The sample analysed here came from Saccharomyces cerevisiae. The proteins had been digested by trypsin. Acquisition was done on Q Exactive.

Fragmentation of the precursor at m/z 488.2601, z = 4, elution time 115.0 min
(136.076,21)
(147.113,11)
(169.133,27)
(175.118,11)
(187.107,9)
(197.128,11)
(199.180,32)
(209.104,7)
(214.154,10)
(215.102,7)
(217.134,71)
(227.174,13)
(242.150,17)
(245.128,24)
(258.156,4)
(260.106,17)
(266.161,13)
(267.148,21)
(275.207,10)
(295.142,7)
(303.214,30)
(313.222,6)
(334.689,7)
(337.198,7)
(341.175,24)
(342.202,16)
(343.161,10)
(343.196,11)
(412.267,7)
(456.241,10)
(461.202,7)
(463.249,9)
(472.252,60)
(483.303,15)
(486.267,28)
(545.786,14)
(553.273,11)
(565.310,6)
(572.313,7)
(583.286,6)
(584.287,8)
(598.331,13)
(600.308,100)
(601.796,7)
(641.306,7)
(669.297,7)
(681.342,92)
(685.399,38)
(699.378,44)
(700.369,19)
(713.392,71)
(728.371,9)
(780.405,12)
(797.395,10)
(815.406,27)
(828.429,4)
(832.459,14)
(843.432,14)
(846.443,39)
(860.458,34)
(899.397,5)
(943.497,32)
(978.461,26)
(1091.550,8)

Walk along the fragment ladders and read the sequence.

The precursor ion (m/z 488.2601, charge 4+) has a neutral mass of 1949.011 Da.

Stepping through the y ions from the C-terminus, beginning from water plus a proton (19.018):
y1 147.113: +128.095 = K
y2 275.207: +128.094 = K
y3 412.267: +137.060 = H
y4 483.303: +71.036 = A
y5 598.331: +115.028 = D
y6 699.378: +101.047 = T
y7 846.443: +147.065 = F
y8 943.497: +97.054 = P
Beyond the last y ion, up to the whole peptide (MH+): 1006.52 = a gap, left open

b ions: N-terminus first, starting mass one proton (1.007):
b2 258.156: +257.149 = a gap (could be E + K, or R + T, in either order)
b4 486.267: +228.111 = a gap (could be D + L/I, or E + V, or M + P, in either order)
b5 600.308: +114.041 = N
b6 713.392: +113.084 = L/I
b7 860.458: +147.066 = F

Given the precursor mass, the b ion at 860.458 and the y ion at 943.497 break bonds that are 147.07 apart: F

These steps get as far as <gap 257.149><gap 228.111>NLFFPFTDAHKK, leaving the gaps open. Any L could be I.

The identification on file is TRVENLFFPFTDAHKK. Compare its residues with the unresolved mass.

TR weighs 257.149, for the gap of 257.149.
VE weighs 228.111, for the gap of 228.111.
Its calculated mass is 1949.016 Da, and the precursor gives 1949.011.

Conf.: 99%
Assigned peaks:
147.113: y1
209.104: internal AH
217.134: internal FP-CO
245.128: internal FP
258.156: b2
266.161: internal HK
267.148: internal FF-CO
275.207: y2
295.142: internal FF
337.198: internal AHK
343.161: internal VEN
412.267: y3
461.202: internal PFTD
463.249: y8-H2O^2
472.252: y8^2
483.303: y4
486.267: b4
545.786: y9^2
572.313: a5
583.286: b5-NH3
598.331: y5
600.308: b5
669.297: internal PFTDAH
685.399: a6
699.378: y6
713.392: b6
828.429: y7-H2O
843.432: b7-NH3
846.443: y7
860.458: b7
943.497: y8